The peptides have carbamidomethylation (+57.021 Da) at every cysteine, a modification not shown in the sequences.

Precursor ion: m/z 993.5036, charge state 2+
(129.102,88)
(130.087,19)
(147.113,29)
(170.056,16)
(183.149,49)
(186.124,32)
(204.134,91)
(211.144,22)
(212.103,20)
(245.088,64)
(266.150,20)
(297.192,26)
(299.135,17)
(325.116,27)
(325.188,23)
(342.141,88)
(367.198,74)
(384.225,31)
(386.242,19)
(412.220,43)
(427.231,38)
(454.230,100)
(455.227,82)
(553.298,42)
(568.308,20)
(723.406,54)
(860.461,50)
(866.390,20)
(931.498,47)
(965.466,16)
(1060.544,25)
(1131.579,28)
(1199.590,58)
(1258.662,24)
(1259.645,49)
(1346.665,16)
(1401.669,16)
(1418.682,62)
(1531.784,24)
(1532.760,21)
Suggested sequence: [Carbamyl]-SGGPLLCNNVAHGIVSYGK
How sure: 0.90
Modifications: carbamylation on the N-terminus
Error: +6.9 ppm
Bond coverage: 13 of 18
Protein: Cathepsin G (CTSG, P08311)
Position in protein: 201-219
Species: Homo sapiens
Observed mass: 1984.993 Da
Order taken from the database: S1-G3, N8-V10, G13-I14
Peak assignments:
m/z 129.102: y1-H2O
m/z 130.087: y1-NH3
m/z 147.113: y1
m/z 170.056: b2-H2O
m/z 183.149: internal PL-CO
m/z 186.124: y2-H2O
m/z 204.134: y2
m/z 211.144: internal PL
m/z 212.103: internal GGP
m/z 245.088: b3
m/z 325.188: internal GGPL
m/z 342.141: b4
m/z 367.198: y3
m/z 427.231: a5
m/z 454.230: y4
m/z 455.227: b5
m/z 553.298: y5
m/z 568.308: b6
m/z 723.406: y7
m/z 860.461: y8
m/z 931.498: y9
m/z 1258.662: y12
m/z 1401.669: y13-NH3
m/z 1418.682: y13
m/z 1531.784: y14
m/z 1532.760: b15
Another precursor seems to contribute: TGKVDNIQAGELTEGIWR [z=2] - b4 386.242, y9 1060.544, y10 1131.579, y11 1259.645

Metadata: The specimen is from Homo sapiens. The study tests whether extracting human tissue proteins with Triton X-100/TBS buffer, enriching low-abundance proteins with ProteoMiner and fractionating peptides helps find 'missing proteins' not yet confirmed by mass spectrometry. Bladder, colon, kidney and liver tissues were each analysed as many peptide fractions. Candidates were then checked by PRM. Fragment ions were generated by HCD.